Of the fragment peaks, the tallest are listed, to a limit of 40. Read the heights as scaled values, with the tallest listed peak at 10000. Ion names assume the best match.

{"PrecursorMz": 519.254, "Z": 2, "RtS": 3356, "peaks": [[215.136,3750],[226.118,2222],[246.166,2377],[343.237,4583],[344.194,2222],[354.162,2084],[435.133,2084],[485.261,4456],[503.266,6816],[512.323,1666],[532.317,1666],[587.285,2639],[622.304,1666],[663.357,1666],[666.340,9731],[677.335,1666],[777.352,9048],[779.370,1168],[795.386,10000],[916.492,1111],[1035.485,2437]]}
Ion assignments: y_3 343.237 | y_4 503.266 | y_5 666.340 | y_6 795.386 | y_6-H2O 777.352 | b_3-H2O 354.162 | a_2 215.136
Candidate: ELEYC(cam)PVK
Chance of being right: 99%
Mods: carbamidomethylation on C5 | Chemical formula: C46H72N10O15S | Share of listed intensity explained: 61% | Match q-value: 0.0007 | From protein: SURF1-like protein (XELAEV_18038369mg, A0A974C6S3) | Species: Xenopus laevis | Neutral mass: 1036.493 Da

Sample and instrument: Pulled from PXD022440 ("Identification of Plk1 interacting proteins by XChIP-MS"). Sample: Xenopus laevis. Formaldehyde cross-linked nuclei, sonication, immunoprecipitation with anti-Plk1 or pre-immune serum on protein A Sepharose, short SDS-PAGE, in-gel trypsin digestion; nanoRSLC C18 75 cm, 180 min gradient, TripleTOF 4600, DDA top 20 CID. Experimental condition: material: chromatin immunoprecipitate from sperm nuclei replicated in egg extract; extract: formaldehyde cross-linked chromatin immunoprecipitation, in-gel tryptic digest. The enzyme used for digestion was trypsin. The instrument used was TripleTOF 4600.